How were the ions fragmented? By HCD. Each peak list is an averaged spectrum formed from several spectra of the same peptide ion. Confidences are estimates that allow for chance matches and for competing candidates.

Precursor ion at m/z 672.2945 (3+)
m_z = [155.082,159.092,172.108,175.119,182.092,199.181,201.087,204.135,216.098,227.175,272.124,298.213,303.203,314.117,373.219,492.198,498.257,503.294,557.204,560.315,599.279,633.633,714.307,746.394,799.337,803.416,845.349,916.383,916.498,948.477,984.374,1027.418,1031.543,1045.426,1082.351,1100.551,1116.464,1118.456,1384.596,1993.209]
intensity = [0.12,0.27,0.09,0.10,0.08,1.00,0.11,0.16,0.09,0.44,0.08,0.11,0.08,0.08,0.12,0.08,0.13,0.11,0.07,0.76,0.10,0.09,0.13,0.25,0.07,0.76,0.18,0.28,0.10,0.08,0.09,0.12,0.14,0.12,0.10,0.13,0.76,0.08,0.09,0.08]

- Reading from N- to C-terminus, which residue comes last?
  It is arginine (R).

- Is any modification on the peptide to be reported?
  Yes, record phosphorylation on S8.

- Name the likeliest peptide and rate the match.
  QAMEDNKS[Phospho]DIGWGSQIR
Certainty: 0.99

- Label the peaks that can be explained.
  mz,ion
560.315,y_5
803.416,y_7
159.092,Imm-W
746.394,y_6
1100.551,y_10-H3PO4
503.294,y_4
175.119,y_1
916.498,y_8
1082.351,b_9-NH3
172.108,a_2
216.098,int. SQ
314.117,b_3-NH3
182.092,b_2-H2O
799.337,b_7-H2O
557.204,b_5-H2O